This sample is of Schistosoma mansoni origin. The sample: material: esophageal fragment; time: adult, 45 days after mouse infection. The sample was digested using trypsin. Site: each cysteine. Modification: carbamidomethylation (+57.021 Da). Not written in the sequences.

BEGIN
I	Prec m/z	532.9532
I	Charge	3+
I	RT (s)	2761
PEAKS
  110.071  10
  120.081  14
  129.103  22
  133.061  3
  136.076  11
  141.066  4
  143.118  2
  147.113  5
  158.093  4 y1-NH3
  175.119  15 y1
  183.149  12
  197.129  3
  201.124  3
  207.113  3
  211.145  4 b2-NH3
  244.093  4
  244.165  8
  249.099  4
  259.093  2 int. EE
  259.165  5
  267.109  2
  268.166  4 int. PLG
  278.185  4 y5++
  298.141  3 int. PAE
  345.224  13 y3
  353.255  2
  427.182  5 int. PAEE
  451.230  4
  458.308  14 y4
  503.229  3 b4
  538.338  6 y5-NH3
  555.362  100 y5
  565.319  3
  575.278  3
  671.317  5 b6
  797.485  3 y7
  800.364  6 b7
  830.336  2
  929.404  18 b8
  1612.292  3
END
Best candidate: VKDCPAEEIPLGLR
Reliability: 0.98
Alternatives: n/a
Precursor mass error: +2.3 ppm
Explained intensity: 61%
Protein match: Putative endoplasmic reticulum oxidoreductin 1 (ERO1) (A0A3Q0KKU1)
Location: 94-107
Protein's organism: Schistosoma mansoni
Stretches of unproven order: V1-C4, P5-A6, G12-L13